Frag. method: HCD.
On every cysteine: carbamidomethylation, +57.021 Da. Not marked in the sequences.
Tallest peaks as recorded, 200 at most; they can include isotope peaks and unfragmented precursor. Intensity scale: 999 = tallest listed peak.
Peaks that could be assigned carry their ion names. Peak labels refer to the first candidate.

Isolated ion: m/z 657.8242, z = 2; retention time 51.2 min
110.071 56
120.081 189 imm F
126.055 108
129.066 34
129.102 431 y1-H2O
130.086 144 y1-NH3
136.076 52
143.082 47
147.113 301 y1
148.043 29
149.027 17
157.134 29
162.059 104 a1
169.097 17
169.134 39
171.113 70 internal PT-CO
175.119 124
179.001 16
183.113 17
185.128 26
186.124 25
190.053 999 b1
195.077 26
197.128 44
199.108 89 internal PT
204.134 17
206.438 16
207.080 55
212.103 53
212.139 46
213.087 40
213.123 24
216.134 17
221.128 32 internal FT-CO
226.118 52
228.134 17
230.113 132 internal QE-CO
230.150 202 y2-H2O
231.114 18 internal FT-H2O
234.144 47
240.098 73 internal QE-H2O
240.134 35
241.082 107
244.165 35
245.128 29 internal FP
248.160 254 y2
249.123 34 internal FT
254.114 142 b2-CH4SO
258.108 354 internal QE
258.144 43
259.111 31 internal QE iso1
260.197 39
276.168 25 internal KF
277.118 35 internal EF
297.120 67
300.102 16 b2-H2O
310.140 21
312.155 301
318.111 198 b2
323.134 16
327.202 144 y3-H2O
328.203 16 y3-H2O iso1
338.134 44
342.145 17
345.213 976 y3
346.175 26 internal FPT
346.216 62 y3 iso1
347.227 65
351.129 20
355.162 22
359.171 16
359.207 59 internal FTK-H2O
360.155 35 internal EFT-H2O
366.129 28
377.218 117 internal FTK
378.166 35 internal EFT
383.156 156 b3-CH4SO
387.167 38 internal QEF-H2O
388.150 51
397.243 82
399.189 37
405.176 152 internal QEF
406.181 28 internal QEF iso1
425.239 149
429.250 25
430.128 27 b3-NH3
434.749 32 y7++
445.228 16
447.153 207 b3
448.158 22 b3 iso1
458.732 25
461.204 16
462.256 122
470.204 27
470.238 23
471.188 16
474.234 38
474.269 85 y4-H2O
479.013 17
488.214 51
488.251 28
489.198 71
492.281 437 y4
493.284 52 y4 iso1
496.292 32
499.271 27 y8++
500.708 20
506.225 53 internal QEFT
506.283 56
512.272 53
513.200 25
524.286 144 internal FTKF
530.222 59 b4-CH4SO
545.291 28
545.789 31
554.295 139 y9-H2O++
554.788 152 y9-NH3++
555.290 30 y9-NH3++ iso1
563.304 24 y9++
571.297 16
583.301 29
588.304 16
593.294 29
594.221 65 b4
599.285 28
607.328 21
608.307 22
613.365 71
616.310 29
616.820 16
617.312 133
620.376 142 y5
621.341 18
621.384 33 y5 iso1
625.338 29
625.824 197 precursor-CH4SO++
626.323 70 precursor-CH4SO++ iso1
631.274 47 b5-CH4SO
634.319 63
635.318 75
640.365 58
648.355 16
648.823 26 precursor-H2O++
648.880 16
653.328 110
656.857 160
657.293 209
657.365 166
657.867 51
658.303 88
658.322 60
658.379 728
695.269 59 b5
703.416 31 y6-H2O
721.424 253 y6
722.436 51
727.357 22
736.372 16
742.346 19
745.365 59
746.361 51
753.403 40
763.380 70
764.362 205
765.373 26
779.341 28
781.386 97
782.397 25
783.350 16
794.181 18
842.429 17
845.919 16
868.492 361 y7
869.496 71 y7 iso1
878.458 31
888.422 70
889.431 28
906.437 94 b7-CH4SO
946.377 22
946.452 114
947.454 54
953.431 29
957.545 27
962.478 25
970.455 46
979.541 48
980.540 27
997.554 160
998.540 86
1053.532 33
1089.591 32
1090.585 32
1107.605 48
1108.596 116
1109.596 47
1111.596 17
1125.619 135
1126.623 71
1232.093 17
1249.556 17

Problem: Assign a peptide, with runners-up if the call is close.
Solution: [Acetyl]-M[Oxidation]QEFTKFPTK, secure

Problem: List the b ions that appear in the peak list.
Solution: b1, b2, b3, b4 and b5.